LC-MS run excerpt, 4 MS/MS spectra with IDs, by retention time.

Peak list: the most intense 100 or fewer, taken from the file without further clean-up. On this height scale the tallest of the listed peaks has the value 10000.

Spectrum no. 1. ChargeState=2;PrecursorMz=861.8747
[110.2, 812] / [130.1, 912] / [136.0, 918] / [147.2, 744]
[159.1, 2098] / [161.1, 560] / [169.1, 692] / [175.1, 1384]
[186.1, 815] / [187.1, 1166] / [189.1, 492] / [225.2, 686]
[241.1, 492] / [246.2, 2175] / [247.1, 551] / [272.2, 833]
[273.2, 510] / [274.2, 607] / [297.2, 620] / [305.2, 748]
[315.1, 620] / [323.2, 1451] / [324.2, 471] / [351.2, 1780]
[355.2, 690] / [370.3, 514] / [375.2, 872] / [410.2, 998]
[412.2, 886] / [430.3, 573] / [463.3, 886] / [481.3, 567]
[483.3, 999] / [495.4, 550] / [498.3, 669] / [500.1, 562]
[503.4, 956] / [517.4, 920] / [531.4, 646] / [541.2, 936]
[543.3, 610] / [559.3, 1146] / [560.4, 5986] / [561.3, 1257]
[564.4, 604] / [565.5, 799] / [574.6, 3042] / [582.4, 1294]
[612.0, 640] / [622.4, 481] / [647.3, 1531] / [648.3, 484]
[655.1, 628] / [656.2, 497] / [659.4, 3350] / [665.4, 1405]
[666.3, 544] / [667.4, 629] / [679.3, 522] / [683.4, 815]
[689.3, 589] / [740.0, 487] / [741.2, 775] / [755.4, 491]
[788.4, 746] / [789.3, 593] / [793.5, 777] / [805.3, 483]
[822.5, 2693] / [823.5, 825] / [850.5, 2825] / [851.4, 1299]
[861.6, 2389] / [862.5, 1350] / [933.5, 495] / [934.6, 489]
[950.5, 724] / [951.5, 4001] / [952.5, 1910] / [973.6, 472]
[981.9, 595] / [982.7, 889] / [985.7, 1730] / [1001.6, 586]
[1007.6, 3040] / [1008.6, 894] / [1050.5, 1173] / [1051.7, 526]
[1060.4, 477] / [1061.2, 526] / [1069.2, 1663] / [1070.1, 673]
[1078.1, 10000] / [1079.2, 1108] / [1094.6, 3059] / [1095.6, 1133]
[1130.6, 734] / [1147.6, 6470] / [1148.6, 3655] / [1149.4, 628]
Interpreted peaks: 147.2 is y1, 679.3 is y6, 793.5 is y7, 850.5 is y8, 951.5 is y9, 1050.5 is y10, 1147.6 is y11, 574.6 is y11++, 189.1 is b2, 375.2 is b4, 130.1 is y1-NH3, 560.4 is y5-H2O, 933.5 is y9-H2O, 1130.6 is y11-NH3, 559.3 is b6-NH3, 755.4 is b8-NH3, 161.1 is a2, 246.2 is b3 or y2, 851.4 is y8 isotope, 952.5 is y9 isotope, 1051.7 is y10 isotope, 1148.6 is y11 isotope
Candidates:
1. GMGESNPVTGNTCDNVK [probable]

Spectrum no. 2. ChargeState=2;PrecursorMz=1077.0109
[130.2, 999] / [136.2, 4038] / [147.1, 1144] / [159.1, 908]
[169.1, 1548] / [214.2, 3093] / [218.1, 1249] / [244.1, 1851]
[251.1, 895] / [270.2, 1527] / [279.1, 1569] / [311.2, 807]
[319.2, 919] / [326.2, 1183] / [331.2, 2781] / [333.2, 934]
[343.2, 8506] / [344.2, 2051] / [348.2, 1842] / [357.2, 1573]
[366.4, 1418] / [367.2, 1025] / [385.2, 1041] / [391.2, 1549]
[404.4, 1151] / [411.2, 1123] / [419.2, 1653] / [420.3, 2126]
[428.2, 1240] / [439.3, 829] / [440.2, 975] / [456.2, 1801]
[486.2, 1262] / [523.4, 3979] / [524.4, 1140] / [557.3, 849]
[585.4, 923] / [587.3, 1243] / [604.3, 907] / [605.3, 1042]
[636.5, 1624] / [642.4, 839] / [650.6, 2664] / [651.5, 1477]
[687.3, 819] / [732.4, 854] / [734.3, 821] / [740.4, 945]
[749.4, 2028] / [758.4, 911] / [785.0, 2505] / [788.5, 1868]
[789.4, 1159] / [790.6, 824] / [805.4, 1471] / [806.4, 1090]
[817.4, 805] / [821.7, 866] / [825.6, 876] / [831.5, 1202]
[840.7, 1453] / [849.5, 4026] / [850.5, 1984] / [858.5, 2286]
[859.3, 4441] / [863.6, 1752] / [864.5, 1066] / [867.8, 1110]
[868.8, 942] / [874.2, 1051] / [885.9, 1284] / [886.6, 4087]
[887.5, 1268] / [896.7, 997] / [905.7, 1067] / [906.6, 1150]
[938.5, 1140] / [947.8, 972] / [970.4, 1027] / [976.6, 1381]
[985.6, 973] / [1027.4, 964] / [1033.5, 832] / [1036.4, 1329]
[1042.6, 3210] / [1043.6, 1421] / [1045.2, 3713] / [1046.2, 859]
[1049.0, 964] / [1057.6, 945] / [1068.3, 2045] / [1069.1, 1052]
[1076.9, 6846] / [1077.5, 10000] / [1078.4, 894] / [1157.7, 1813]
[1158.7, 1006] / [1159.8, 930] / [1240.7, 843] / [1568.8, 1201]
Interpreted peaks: 147.1 is y1, 218.1 is y2, 319.2 is y3, 420.3 is y4, 523.4 is y5, 636.5 is y6, 749.4 is y7, 886.6 is y8, 985.6 is y9, 1042.6 is y10, 1157.7 is y11, 1568.8 is y14, 785.0 is y14++, 214.2 is b2, 343.2 is b3, 456.2 is b4, 585.4 is b5, 130.2 is y1-NH3, 732.4 is y7-NH3, 326.2 is b3-NH3, 439.3 is b4-NH3, 831.5 is b7-H2O, 428.2 is a4, 557.3 is a5, 849.5 is b7 or y15++, 1068.3 is prec-H2O++, 136.2 is Y immonium, 524.4 is y5 isotope, 887.5 is y8 isotope, 1043.6 is y10 isotope, 1158.7 is y11 isotope
Candidates:
1. VNEIETYM[+15.9949]DGVHLICTTAK [probable]

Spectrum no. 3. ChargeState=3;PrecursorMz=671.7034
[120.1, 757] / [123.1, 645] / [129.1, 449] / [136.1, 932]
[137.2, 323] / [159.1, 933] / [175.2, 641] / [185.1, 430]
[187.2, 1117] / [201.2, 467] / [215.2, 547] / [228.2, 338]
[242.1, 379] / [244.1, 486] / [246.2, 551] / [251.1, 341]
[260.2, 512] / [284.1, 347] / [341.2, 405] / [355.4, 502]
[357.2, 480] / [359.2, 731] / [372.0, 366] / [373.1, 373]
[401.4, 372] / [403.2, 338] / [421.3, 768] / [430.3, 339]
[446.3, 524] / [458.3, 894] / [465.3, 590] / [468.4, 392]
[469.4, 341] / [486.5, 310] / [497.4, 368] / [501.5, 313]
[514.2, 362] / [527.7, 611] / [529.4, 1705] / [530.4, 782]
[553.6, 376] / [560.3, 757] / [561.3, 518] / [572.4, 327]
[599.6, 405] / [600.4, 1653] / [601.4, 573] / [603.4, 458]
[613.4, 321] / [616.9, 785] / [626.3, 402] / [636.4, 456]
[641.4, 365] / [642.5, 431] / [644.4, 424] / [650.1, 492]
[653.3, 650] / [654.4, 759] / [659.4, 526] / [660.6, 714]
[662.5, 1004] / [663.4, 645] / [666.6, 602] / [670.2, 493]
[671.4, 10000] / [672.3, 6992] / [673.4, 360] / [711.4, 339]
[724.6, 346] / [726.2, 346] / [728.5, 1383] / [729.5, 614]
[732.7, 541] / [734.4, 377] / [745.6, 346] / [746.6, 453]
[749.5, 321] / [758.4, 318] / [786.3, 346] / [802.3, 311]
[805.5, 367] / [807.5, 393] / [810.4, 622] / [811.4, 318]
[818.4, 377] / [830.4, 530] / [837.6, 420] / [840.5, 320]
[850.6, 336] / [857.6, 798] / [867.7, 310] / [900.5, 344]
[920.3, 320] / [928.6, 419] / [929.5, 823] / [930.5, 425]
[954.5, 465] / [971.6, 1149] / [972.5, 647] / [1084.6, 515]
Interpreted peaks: 175.2 is y1, 246.2 is y2, 359.2 is y3, 458.3 is y4, 529.4 is y5, 600.4 is y6, 728.5 is y7, 857.6 is y8, 971.6 is y9, 486.5 is y9++, 1084.6 is y10, 215.2 is b2, 830.4 is b7, 929.5 is b8, 341.2 is y3-H2O, 711.4 is y7-NH3, 840.5 is y8-NH3, 954.5 is y9-NH3, 514.2 is b4-H2O, 187.2 is a2, 159.1 is W immonium, 530.4 is y5 isotope, 601.4 is y6 isotope, 729.5 is y7 isotope, 930.5 is b8 isotope, 972.5 is y9 isotope
Candidates:
1. TLWMQLGVINEQAAVLAR [confident]

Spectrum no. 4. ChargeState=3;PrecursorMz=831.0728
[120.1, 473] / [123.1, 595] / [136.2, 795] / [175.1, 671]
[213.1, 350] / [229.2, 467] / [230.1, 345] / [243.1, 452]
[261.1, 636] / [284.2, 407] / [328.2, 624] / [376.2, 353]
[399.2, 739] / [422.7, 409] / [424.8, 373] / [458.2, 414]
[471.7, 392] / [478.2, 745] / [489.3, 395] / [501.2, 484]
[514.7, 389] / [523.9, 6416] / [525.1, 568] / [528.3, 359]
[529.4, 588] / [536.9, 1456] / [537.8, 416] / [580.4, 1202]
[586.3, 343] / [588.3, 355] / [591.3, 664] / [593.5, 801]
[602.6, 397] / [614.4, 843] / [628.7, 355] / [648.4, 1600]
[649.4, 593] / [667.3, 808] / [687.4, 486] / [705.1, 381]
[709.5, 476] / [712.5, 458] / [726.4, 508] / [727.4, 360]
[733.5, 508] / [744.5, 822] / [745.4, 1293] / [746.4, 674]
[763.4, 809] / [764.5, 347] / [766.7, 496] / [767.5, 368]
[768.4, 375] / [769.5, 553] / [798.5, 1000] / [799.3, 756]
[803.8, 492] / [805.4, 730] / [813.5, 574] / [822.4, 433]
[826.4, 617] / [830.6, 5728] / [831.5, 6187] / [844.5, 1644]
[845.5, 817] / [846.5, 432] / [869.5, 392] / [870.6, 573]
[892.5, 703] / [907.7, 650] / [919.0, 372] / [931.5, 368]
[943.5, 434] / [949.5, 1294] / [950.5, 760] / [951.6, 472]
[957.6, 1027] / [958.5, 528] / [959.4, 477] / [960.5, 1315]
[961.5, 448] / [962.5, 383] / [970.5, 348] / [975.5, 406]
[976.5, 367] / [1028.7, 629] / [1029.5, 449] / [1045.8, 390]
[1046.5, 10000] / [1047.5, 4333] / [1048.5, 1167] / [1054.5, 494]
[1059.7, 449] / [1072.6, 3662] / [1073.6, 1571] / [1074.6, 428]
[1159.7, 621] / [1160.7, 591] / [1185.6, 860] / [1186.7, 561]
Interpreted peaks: 175.1 is y1, 478.2 is y4, 648.4 is y6, 763.4 is y7, 892.5 is y8, 949.5 is y9, 1046.5 is y10, 523.9 is y10++, 1159.7 is y11, 580.4 is y11++, 501.2 is b4, 614.4 is b5, 745.4 is b6, 844.5 is b7, 957.6 is b8, 1072.6 is b9, 536.9 is b9++, 1185.6 is b10, 593.5 is b10++, 667.3 is b11++, 261.1 is y2-NH3, 826.4 is b7-H2O, 120.1 is F immonium, 649.4 is y6 isotope, 764.5 is y7 isotope, 845.5 is b7 isotope, 950.5 is y9 isotope, 958.5 is b8 isotope, 1047.5 is y10 isotope, 1073.6 is b9 isotope, 1186.7 is b10 isotope
Candidates:
1. ESFHLMVLDLM[+15.9949]LPGEDGLSICR [probable]

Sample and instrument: Cleaved with trypsin. Tandem mass spectra were obtained on Orbitrap Fusion by means of HCD fragmentation. Fragments were measured at unit resolution, so match them within 0.5 m/z.